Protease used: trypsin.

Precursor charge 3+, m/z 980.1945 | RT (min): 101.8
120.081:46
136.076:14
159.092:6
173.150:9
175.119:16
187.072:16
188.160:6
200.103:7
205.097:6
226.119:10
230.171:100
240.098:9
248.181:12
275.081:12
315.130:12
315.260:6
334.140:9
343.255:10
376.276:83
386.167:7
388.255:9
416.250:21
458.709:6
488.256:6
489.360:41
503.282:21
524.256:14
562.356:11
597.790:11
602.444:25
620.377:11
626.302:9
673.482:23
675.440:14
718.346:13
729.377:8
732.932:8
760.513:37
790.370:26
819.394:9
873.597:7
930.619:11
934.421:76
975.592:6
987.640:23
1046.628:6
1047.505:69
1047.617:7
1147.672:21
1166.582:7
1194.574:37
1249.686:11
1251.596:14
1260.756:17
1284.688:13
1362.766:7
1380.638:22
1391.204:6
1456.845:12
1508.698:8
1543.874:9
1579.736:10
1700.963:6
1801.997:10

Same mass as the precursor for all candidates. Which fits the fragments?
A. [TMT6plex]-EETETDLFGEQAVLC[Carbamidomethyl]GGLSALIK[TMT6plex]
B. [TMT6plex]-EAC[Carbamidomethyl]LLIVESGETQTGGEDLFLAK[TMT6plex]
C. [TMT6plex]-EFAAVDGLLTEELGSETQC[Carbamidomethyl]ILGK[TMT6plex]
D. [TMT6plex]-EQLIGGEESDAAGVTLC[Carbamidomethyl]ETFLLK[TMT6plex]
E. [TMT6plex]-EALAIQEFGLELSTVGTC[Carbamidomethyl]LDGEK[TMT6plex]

Select A ([TMT6plex]-EETETDLFGEQAVLC[Carbamidomethyl]GGLSALIK[TMT6plex]).

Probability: 99%
Identified fragments:
  120.081 F immonium
  187.072 internal GE
  200.103 internal QA
  205.097 internal FG
  230.171 whole tag
  275.081 internal C[Carbamidomethyl]GG
  315.130 internal GEQ
  334.140 internal FGE
  376.276 y1
  386.167 internal GEQA
  488.256 b2
  489.360 y2
  602.444 y3
  673.482 y4
  718.346 b4
  760.513 y5
  819.394 b5
  873.597 y6
  930.619 y7
  934.421 b6
  987.640 y8
  1047.505 b7
  1147.672 y9
  1166.582 a8
  1194.574 b8
  1251.596 b9
  1260.756 y10
  1380.638 b10
  1508.698 b11
  1579.736 b12